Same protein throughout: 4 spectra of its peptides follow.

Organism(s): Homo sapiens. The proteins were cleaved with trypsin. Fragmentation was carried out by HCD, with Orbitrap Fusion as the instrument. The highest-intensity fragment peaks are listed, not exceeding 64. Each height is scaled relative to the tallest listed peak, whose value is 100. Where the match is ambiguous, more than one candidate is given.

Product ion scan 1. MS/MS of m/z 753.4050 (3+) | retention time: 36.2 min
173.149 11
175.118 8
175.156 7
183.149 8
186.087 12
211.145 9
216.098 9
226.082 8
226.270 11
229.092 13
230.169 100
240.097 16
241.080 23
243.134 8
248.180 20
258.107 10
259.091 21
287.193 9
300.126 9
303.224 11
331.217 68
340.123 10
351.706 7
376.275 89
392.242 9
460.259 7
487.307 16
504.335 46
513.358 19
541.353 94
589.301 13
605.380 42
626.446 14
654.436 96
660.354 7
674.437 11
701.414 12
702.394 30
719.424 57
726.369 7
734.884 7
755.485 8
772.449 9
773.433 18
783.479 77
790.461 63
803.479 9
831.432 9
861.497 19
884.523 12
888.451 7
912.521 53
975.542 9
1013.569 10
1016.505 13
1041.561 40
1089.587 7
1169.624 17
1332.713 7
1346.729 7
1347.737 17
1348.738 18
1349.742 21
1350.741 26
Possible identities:
#1 [+229.1629]-TPIIEEEQNNAANTQK[+229.1629] (prob. 99%)
Assigned peaks:
| m/z | ion |
|---|---|
| 183.149 | internal-PI-CO |
| 186.087 | internal-NA |
| 211.145 | internal-PI |
| 216.098 | internal-NT |
| 229.092 | internal-NN |
| 230.169 | cleaved tag |
| 240.097 | internal-EQ-H2O |
| 241.080 | internal-EE-H2O |
| 243.134 | internal-IE |
| 258.107 | internal-EQ |
| 259.091 | internal-EE |
| 303.224 | a1 |
| 331.217 | b1 |
| 351.706 | y4-NH3(2+) |
| 376.275 | y1 |
| 487.307 | y2-NH3 |
| 504.335 | y2 |
| 513.358 | a3 |
| 541.353 | b3 |
| 605.380 | y3 |
| 626.446 | a4 |
| 654.436 | b4 |
| 701.414 | y4-H2O |
| 702.394 | y4-NH3 |
| 719.424 | y4 |
| 755.485 | a5 |
| 772.449 | y5-H2O |
| 773.433 | y5-NH3 |
| 783.479 | b5 |
| 790.461 | y5 |
| 861.497 | y6 |
| 884.523 | a6 |
| 912.521 | b6 |
| 975.542 | y7 |
| 1013.569 | a7 |
| 1041.561 | b7 |
| 1089.587 | y8 |
| 1169.624 | b8 |

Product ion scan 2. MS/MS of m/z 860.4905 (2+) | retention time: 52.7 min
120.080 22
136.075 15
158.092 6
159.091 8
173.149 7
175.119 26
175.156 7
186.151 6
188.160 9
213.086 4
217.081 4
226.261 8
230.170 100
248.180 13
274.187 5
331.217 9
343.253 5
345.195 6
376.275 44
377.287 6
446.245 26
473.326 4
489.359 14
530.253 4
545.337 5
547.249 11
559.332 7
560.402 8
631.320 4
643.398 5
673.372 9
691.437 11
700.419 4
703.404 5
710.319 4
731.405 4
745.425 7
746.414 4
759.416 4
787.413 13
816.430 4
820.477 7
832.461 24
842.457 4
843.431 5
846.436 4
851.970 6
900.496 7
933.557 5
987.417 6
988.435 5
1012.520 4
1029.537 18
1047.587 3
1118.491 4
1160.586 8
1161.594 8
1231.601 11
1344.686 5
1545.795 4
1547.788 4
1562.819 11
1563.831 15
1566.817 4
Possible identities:
#1 [+229.1629]-TDLNNLEMAIK[+229.1629] (prob. 99%)
Assigned peaks:
| m/z | ion |
|---|---|
| 230.170 | cleaved tag |
| 331.217 | b1 |
| 376.275 | y1 |
| 446.245 | b2 |
| 489.359 | y2 |
| 559.332 | b3 |
| 560.402 | y3 |
| 673.372 | b4 |
| 691.437 | y4 |
| 759.416 | a5 |
| 787.413 | b5 |
| 820.477 | y5 |
| 851.970 | prec-NH3(2+) |
| 900.496 | b6 |
| 933.557 | y6 |
| 1012.520 | b7-NH3 |
| 1029.537 | b7 |
| 1160.586 | b8 |
| 1161.594 | b8 13C |
| 1231.601 | b9 |
| 1344.686 | b10 |

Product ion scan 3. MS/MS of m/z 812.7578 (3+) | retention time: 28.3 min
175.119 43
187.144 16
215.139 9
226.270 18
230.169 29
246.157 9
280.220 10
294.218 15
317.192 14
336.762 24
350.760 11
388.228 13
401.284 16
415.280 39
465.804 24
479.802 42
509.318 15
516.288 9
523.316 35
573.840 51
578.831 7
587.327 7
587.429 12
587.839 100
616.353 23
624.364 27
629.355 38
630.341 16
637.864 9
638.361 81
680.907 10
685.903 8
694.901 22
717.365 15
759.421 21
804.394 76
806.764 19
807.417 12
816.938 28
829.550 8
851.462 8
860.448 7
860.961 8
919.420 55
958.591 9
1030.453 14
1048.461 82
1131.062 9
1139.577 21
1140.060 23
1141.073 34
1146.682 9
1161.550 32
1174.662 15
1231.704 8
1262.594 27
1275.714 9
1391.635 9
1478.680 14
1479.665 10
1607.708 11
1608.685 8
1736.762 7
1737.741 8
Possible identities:
#1 [+229.1629]-K[+229.1629]IEESETIEDSSNQAAAR (prob. 99%)
Assigned peaks:
| m/z | ion |
|---|---|
| 175.119 | y1 |
| 187.144 | internal-TI-CO |
| 215.139 | internal-TI |
| 230.169 | cleaved tag |
| 246.157 | y2 |
| 294.218 | b1(2+) |
| 317.192 | y3 |
| 350.760 | b2(2+) |
| 388.228 | y4 |
| 415.280 | b3(2+) |
| 479.802 | b4(2+) |
| 516.288 | y5 |
| 523.316 | b5(2+) |
| 578.831 | b6-H2O(2+) |
| 587.429 | b1 |
| 587.839 | b6(2+) |
| 629.355 | b7-H2O(2+) |
| 638.361 | b7(2+) |
| 685.903 | b8-H2O(2+) |
| 694.901 | b8(2+) |
| 717.365 | y7 |
| 759.421 | b9(2+) |
| 804.394 | y8 |
| 806.764 | prec-H2O(3+) |
| 816.938 | b10(2+) |
| 829.550 | b3 |
| 860.448 | b11(2+) |
| 919.420 | y9 |
| 958.591 | b4 |
| 1030.453 | y10-H2O |
| 1048.461 | y10 |
| 1161.550 | y11 |
| 1174.662 | b6 |
| 1262.594 | y12 |
| 1275.714 | b7 |
| 1391.635 | y13 |
| 1478.680 | y14 |
| 1607.708 | y15 |
| 1736.762 | y16 |

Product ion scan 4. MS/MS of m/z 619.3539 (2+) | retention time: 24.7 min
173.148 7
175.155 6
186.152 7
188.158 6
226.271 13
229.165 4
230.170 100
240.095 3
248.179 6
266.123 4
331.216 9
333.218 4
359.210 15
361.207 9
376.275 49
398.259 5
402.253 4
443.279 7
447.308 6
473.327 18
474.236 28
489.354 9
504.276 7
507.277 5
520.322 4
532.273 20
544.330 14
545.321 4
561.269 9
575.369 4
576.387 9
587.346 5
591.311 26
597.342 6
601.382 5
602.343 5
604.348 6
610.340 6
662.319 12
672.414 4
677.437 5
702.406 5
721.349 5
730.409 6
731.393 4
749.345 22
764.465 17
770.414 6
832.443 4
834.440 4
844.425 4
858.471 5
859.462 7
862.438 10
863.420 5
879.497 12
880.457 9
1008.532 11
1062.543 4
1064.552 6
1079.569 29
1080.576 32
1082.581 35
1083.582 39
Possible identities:
#1 [+229.1629]-EDSTSIK[+229.1629] (prob. 99%)
Assigned peaks:
| m/z | ion |
|---|---|
| 230.170 | cleaved tag |
| 331.216 | a1 |
| 359.210 | b1 |
| 376.275 | y1 |
| 474.236 | b2 |
| 489.354 | y2 |
| 561.269 | b3 |
| 576.387 | y3 |
| 610.340 | prec-H2O(2+) |
| 662.319 | b4 |
| 677.437 | y4 |
| 721.349 | a5 |
| 749.345 | b5 |
| 764.465 | y5 |
| 834.440 | a6 |
| 844.425 | b6-H2O |
| 862.438 | b6 |
| 879.497 | y6 |

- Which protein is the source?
  Oxidation resistance protein 1 (OXR1, Q8N573).

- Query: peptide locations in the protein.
  TPIIEEEQNNAANTQK (45-60), TDLNNLEMAIK (413-423), EDSTSIK (439-445), KIEESETIEDSSNQAAAR (633-650).

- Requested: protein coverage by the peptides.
  6%, that is 52 of 874 residues.